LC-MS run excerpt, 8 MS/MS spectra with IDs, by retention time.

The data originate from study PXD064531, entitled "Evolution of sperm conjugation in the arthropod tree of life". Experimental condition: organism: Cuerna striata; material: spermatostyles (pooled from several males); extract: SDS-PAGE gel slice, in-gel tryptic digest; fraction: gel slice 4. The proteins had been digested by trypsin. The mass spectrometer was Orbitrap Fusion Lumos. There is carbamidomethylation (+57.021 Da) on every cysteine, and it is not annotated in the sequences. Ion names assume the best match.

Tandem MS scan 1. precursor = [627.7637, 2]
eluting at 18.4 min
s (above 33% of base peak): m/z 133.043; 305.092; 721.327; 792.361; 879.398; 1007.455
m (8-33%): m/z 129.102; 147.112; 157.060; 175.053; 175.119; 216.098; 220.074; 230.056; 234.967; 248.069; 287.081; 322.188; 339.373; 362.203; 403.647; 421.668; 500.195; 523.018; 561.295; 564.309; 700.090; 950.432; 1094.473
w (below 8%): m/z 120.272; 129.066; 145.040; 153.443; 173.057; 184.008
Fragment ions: 129.07 -> int(GA), 129.10 -> y1-H2O, 133.04 -> a1, 147.11 -> y1, 216.10 -> int(QS), 220.07 -> a2, 230.06 -> b2-H2O, 248.07 -> b2, 287.08 -> b3-H2O, 305.09 -> b3, 362.20 -> y3, 561.30 -> y5, 721.33 -> y6, 792.36 -> y7, 879.40 -> y8, 950.43 -> y9, 1007.46 -> y10, 1094.47 -> y11
ID: CSGASACAQSQK
Probability: 99%
Modified residues: only the fixed ones; Formula: C46H79N17O20S2

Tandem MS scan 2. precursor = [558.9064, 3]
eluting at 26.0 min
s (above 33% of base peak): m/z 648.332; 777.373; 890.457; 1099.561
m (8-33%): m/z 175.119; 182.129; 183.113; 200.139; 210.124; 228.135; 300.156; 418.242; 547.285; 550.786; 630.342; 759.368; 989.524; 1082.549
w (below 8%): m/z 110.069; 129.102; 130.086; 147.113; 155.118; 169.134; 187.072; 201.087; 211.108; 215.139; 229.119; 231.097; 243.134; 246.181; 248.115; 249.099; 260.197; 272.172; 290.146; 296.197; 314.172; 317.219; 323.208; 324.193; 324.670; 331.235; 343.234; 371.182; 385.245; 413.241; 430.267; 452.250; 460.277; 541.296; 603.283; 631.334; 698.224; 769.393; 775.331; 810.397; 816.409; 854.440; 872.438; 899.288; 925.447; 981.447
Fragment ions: 110.07 -> Imm-H, 129.10 -> y1-H2O, 130.09 -> y1-NH3, 147.11 -> y1, 246.18 -> y2, 248.12 -> b2-H2O, 249.10 -> b2-NH3, 343.23 -> y3, 413.24 -> y4-NH3, 430.27 -> y4, 541.30 -> y5-H2O, 630.34 -> y6, 698.22 -> b6-NH3, 816.41 -> y8, 899.29 -> b9-NH3
ID: QHCSSDGSGEAESPVK
Probability: 90%
Modified residues: only the fixed ones; Formula: C65H103N21O29S
Looks chimeric with: QVLETEKDR (2+, m/z 559.30): 175.12 -> y1, 228.14 -> b2, 290.15 -> y2, 418.24 -> y3, 547.29 -> y4, 648.33 -> y5, 777.37 -> y6, 890.46 -> y7, 989.52 -> y8

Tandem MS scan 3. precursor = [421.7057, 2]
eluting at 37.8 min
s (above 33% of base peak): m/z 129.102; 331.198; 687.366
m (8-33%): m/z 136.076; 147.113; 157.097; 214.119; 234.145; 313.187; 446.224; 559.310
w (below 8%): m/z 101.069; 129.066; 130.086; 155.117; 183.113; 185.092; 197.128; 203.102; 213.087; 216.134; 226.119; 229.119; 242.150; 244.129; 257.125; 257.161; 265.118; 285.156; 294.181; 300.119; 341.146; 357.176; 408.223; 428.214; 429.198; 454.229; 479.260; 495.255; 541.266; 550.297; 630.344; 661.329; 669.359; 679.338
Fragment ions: 129.10 -> y1-H2O, 130.09 -> y1-NH3, 136.08 -> Imm-Y, 147.11 -> y1, 265.12 -> a2, 294.18 -> y2, 408.22 -> y3, 479.26 -> y4, 550.30 -> y5, 661.33 -> y6-H2O, 679.34 -> y6
ID: YEAANFK
Probability: 90%
Modified residues: none; Formula: C39H55N9O12
Looks chimeric with: GVGAIDPSK (2+, m/z 422.23): 157.10 -> b2, 214.12 -> b3, 234.15 -> y2, 285.16 -> b4, 331.20 -> y3, 446.22 -> y4, 559.31 -> y5, 630.34 -> y6, 687.37 -> y7

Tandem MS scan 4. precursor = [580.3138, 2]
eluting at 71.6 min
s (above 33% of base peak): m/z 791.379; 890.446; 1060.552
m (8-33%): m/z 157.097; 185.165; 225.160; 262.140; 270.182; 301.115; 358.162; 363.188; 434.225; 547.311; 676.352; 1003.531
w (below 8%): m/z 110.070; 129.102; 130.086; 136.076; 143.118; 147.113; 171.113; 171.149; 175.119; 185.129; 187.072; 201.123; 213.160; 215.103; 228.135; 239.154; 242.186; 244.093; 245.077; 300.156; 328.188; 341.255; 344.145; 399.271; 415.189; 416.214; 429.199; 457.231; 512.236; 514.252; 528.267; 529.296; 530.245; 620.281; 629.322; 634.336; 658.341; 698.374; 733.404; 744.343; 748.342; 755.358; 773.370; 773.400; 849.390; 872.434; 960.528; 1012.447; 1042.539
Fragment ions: 129.10 -> a2, 130.09 -> y1-NH3, 143.12 -> int(GL-CO), 147.11 -> y1, 157.10 -> b2, 171.11 -> int(GL), 185.13 -> int(LA), 185.17 -> int(LV-CO), 213.16 -> int(LV), 215.10 -> int(VD), 242.19 -> a3, 245.08 -> int(DE), 262.14 -> y2, 270.18 -> b3, 328.19 -> int(LVD), 344.15 -> int(VDE), 358.16 -> int(DEL), 363.19 -> y3, 416.21 -> y4-H2O, 429.20 -> int(DELA), 434.23 -> y4, 457.23 -> int(LVDE), 529.30 -> y5-H2O, 547.31 -> y5, 658.34 -> y6-H2O, 676.35 -> y6, 773.37 -> y7-H2O, 791.38 -> y7, 872.43 -> y8-H2O, 890.45 -> y8, 1003.53 -> y9, 1042.54 -> y10-H2O, 1060.55 -> y10
ID: VGLVDELATDK
Probability: 99%
Modified residues: none; Formula: C50H86N12O19

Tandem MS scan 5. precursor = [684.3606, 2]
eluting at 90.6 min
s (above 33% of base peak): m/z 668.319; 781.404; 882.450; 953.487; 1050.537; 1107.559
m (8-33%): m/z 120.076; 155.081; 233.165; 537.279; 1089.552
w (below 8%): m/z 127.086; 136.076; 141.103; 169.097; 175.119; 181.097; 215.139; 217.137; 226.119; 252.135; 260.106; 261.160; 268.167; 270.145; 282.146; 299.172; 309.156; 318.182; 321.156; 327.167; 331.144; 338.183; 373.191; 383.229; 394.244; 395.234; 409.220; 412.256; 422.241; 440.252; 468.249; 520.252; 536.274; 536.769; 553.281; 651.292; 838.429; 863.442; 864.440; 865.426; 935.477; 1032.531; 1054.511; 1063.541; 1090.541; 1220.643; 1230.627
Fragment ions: 127.09 -> int(GP-CO), 136.08 -> Imm-Y, 141.10 -> int(PA-CO), 155.08 -> int(GP), 169.10 -> int(PA), 175.12 -> y1, 215.14 -> int(TL), 226.12 -> int(GPA), 233.17 -> a2, 252.14 -> int(PAT-H2O), 260.11 -> int(MQ), 261.16 -> b2, 268.17 -> int(LGP), 270.15 -> int(PAT), 318.18 -> b3, 321.16 -> y2-NH3, 327.17 -> int(GPAT), 331.14 -> int(MQA), 338.18 -> y2, 373.19 -> int(LMQ), 383.23 -> int(PATL), 409.22 -> y3, 520.25 -> y4-NH3, 537.28 -> y4, 651.29 -> y5-NH3, 668.32 -> y5, 781.40 -> y6, 864.44 -> y7-H2O, 865.43 -> y7-NH3, 882.45 -> y7, 935.48 -> y8-H2O, 953.49 -> y8, 1032.53 -> y9-H2O, 1050.54 -> y9, 1089.55 -> y10-H2O, 1090.54 -> y10-NH3, 1107.56 -> y10, 1220.64 -> y11
ID: FLGPATLMQAYR
Probability: 99%
Modified residues: none; Formula: C63H98N16O16S

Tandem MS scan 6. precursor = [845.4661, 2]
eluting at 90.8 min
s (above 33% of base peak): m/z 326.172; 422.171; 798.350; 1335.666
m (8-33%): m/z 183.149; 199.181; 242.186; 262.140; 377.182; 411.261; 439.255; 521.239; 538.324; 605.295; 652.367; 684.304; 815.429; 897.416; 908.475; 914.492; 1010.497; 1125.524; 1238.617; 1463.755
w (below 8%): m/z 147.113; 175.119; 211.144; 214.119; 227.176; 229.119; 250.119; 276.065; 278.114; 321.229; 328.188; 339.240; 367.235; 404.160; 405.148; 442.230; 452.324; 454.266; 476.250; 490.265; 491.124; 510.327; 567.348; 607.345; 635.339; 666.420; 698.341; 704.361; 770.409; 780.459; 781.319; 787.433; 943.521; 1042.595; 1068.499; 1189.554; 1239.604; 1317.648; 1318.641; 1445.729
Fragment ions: 147.11 -> y1, 183.15 -> int(PI-CO), 199.18 -> a2, 211.14 -> int(PI), 214.12 -> int(VN), 227.18 -> b2, 229.12 -> int(ID), 242.19 -> int(LK), 250.12 -> int(NY-CO), 262.14 -> y2, 276.07 -> int(CD), 278.11 -> int(NY), 326.17 -> int(PID), 328.19 -> int(DIV), 339.24 -> int(LKP), 377.18 -> int(VNY), 404.16 -> y3-H2O, 405.15 -> y3-NH3, 422.17 -> y3, 439.26 -> int(PIDI), 442.23 -> int(DIVN), 452.32 -> b4, 454.27 -> int(KPID), 476.25 -> int(VNYV), 490.27 -> int(IVNY), 521.24 -> y4, 538.32 -> int(PIDIV), 652.37 -> int(PIDIVN), 684.30 -> y5, 781.32 -> y6-NH3, 798.35 -> y6, 897.42 -> y7, 1010.50 -> y8, 1125.52 -> y9, 1238.62 -> y10, 1317.65 -> y11-H2O, 1318.64 -> y11-NH3, 1335.67 -> y11, 1463.76 -> y12
ID: LLKPIDIVNYVCDK
Probability: 99%
Modified residues: only the fixed ones; Formula: C77H128N18O22S

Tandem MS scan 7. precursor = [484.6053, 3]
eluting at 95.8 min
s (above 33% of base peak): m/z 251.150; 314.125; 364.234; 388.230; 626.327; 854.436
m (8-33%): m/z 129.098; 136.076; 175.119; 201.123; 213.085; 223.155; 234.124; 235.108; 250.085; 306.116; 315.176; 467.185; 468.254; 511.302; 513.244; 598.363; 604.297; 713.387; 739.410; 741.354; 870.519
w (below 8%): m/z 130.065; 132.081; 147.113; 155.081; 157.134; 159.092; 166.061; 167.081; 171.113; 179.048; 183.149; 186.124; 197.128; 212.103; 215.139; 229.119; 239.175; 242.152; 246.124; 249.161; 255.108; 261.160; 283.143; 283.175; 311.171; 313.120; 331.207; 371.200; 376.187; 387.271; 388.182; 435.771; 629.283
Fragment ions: 155.08 -> int(PG), 175.12 -> y1, 201.12 -> int(DI-CO), 212.10 -> int(PGG), 223.16 -> a2, 229.12 -> int(DI), 251.15 -> b2, 261.16 -> int(LF), 311.17 -> int(PGGV), 331.21 -> y3, 364.23 -> b3, 371.20 -> y4-NH3, 376.19 -> int(LFD), 388.23 -> y4, 468.25 -> y5-NH3, 511.30 -> b4, 513.24 -> int(HLFD), 598.36 -> y6, 626.33 -> b5, 713.39 -> y7, 739.41 -> b6, 854.44 -> b7
ID: IHLFDIDIPGGVR
Probability: 99%
Modified residues: none; Formula: C67H106N18O18

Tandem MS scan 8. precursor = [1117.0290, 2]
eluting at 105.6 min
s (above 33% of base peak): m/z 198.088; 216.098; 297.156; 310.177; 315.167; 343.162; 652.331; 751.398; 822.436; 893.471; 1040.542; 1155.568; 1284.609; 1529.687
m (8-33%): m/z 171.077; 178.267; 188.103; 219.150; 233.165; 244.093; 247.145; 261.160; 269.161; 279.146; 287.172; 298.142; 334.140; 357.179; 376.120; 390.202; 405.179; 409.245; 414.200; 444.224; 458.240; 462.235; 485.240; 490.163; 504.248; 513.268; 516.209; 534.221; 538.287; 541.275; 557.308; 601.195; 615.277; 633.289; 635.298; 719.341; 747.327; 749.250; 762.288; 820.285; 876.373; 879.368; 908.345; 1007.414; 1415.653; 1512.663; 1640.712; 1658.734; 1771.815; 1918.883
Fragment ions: 188.10 -> a2, 198.09 -> b2-H2O, 216.10 -> b2, 219.15 -> int(VF-CO), 233.17 -> int(FL-CO), 244.09 -> int(EN), 247.15 -> int(VF), 261.16 -> int(FL), 287.17 -> a3, 297.16 -> b3-H2O, 298.14 -> b3-NH3, 310.18 -> y2, 315.17 -> b3, 334.14 -> int(DFA), 343.16 -> int(VNE), 357.18 -> int(LEN), 376.12 -> int(MED), 390.20 -> int(FLE), 405.18 -> int(DFAA), 409.25 -> y3, 414.20 -> int(AVNE), 444.22 -> b4-H2O, 462.24 -> b4, 490.16 -> int(NMED), 504.25 -> int(FLEN), 538.29 -> y4, 557.31 -> b5-H2O, 635.30 -> y5-NH3, 652.33 -> y5, 751.40 -> y6, 822.44 -> y7, 893.47 -> y8, 1040.54 -> y9, 1155.57 -> y10, 1284.61 -> y11, 1415.65 -> y12, 1512.66 -> y13-NH3, 1529.69 -> y13, 1658.73 -> y14, 1771.82 -> y15, 1918.88 -> y16
ID: NTVFLENMEDFAAVNEVYK
Probability: 99%
Modified residues: none; Formula: C100H149N23O33S